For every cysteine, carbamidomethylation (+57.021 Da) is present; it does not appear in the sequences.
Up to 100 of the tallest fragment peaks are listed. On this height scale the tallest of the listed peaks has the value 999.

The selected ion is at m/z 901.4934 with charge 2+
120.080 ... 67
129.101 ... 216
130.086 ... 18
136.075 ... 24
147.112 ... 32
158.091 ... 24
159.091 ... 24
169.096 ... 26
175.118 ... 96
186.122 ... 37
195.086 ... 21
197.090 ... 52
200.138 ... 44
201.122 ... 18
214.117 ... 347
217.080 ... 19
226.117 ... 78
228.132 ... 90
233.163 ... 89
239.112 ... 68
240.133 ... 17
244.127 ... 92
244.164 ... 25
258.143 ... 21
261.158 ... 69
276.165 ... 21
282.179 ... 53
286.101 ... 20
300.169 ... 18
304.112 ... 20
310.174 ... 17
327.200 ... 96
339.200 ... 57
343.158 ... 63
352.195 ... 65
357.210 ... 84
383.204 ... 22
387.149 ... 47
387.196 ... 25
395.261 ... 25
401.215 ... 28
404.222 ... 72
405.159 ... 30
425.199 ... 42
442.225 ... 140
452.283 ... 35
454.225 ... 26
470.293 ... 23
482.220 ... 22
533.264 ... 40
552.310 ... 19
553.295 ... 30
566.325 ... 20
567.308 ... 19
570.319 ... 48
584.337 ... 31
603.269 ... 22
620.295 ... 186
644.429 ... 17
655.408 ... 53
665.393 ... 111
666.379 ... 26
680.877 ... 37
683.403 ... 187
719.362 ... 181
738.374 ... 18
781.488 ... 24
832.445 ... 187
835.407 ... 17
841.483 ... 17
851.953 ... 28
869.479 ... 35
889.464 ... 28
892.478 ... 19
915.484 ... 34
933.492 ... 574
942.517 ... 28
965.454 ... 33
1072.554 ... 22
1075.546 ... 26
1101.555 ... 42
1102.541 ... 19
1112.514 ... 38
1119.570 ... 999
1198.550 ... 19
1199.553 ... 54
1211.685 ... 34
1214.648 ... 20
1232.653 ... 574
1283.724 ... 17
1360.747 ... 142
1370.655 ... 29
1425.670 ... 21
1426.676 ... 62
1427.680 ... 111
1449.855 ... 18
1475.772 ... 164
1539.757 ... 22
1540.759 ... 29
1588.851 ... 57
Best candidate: VNLDKLWTLVSEQTR (confident, 99%)
Monoisotopic mass: 1800.9734 Da; Cleavages seen: 14 of 14; Protein match: Large ribosomal subunit protein uL15 (RPL27A, P46776); Order not fixed by the main ion series: none
Assignments:
158.091  y1-NH3
159.091  immonium W
175.118  y1
186.122  a2
197.090  b2-NH3
200.138  int NL-CO
214.117  b2
217.080  int SE
228.132  int NL
244.127  int DK
276.165  y2
300.169  int LW
310.174  b3-NH3
327.200  b3
343.158  int NLD
357.210  int LDK
383.204  int LWT-H2O
387.196  y3-NH3
401.215  int LWT
404.222  y3
425.199  b4-NH3
442.225  b4
470.293  int LDKL
533.264  y4
552.310  b5-H2O
553.295  b5-NH3
570.319  b5
603.269  y5-NH3
620.295  y5
655.408  a6
665.393  b6-H2O
666.379  b6-NH3
680.877  y11++
683.403  b6
719.362  y6
832.445  y7
841.483  a7
851.953  y14++
869.479  b7
892.478  p-H2O++
915.484  y8-H2O
933.492  y8
1101.555  y9-H2O
1102.541  y9-NH3
1119.570  y9
1214.648  y10-H2O
1232.653  y10
1360.747  y11
1475.772  y12
1588.851  y13

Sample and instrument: organism=Homo sapiens. Experimental condition: clinical group: histologically normal; time: fetal; material: liver; extract: basic reversed-phase peptide fractionation; method: basic reversed-phase fractionation, LTQ Orbitrap Elite; fraction: 03. Method used for fragmentation: HCD.